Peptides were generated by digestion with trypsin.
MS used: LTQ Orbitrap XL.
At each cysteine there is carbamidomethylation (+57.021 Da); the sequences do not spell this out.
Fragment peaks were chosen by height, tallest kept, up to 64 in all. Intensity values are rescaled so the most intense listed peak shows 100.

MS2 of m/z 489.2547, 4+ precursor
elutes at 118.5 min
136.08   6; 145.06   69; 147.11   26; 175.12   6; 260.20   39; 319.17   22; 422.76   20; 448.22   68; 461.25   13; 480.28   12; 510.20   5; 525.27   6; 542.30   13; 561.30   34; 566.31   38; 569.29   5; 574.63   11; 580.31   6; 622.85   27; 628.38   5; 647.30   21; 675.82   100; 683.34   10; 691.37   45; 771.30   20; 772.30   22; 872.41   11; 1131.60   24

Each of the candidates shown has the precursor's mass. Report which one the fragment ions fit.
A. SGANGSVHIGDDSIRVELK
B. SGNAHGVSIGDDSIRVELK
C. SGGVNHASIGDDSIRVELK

The answer is SGANGSVHIGDDSIRVELK, option A.

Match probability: 99%
Explained peaks: 145.06 = b2, 691.37 = y12^2+, 260.20 = y2, 566.31 = y10^2+, 622.85 = y11^2+, 147.11 = y1, 1131.60 = y10, 422.76 = y7^2+, 461.25 = y12^3+, 542.30 = y15^3+, 480.28 = y8^2+, 580.31 = y16^3+